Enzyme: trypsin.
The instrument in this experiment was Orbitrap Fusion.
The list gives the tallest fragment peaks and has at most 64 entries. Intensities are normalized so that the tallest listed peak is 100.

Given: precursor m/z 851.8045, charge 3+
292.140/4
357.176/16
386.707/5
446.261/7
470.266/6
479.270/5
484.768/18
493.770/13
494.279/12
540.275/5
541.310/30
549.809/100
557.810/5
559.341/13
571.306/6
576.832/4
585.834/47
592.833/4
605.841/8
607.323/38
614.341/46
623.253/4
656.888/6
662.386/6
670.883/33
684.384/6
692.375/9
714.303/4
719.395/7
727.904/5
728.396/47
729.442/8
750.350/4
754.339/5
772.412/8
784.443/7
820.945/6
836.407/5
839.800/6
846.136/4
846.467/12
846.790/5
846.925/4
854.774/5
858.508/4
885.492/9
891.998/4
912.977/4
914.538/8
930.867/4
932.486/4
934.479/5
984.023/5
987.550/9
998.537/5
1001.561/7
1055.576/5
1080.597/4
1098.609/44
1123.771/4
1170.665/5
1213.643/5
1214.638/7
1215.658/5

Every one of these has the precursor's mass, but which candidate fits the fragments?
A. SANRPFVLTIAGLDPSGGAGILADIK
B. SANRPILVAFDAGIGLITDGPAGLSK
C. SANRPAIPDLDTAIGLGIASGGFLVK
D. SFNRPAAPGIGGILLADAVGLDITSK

Candidate A. Matched fragment ions of the b and y series: 22 for A, 1 for B, 1 for C and 0 for D.

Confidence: secure
Peak identities: {"357.176": "internal-AGLD", "386.707": "b_7²⁺", "446.261": "y_4", "484.768": "b_9-H2O²⁺", "493.770": "b_9²⁺", "541.310": "b_10-H2O²⁺", "549.809": "y_12²⁺", "559.341": "y_5", "576.832": "b_11-H2O²⁺", "585.834": "b_11²⁺", "605.841": "b_12-NH3²⁺", "607.323": "y_13²⁺", "614.341": "b_12²⁺", "662.386": "b_13-NH3²⁺", "670.883": "b_13²⁺", "692.375": "y_15²⁺", "719.395": "b_14-H2O²⁺", "727.904": "y_16²⁺", "728.396": "b_14²⁺", "729.442": "y_7", "772.412": "b_7", "784.443": "y_17²⁺", "846.136": "precursor-NH3³⁺", "846.467": "precursor-NH3³⁺+i", "885.492": "b_8", "912.977": "b_19²⁺", "914.538": "y_10", "932.486": "b_20-H2O²⁺", "1001.561": "y_11", "1080.597": "y_12-H2O", "1098.609": "y_12", "1170.665": "b_11", "1213.643": "y_13", "1214.638": "y_13+i"}